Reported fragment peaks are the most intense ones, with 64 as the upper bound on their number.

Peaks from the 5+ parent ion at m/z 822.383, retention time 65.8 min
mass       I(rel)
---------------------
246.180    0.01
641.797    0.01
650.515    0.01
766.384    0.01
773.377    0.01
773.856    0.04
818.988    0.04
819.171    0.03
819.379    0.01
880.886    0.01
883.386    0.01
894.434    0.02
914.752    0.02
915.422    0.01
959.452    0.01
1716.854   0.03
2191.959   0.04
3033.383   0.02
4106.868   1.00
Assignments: 246.180 (y2 +VK), 766.384 (y14^2), 1716.854 (y16 +GQ), 894.434 (y17^2 +A), 959.452 (b8), 641.797 (b11^2 +DAH), 880.886 (b15^2), 2191.959 (b19), 883.386 (b24^3), 818.988 (precursor-NH3^5)
Suggested sequence: HQEHKGEIDAHEDSFKSTDEAGQALLNTGHYASEEVK
How sure: 90%
Other candidates: none
Modified residues: none
Chemical formula: C174H263N51O65
Intensity explained: 15%
Bond coverage: 9 of 36
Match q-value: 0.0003
Order taken from the database: H1-I8, D9-H11, E12-F15, K16-D19, G22-Q23, L25-E35, V36-K37

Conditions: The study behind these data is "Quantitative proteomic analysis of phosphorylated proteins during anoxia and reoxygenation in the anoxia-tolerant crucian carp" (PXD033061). The origin of the sample is Carassius carassius. Experimental condition: material: brain; extract: phosphopeptides (TiO2 enrichment). Proteins were subjected to digestion with trypsin. The data come from Q Exactive.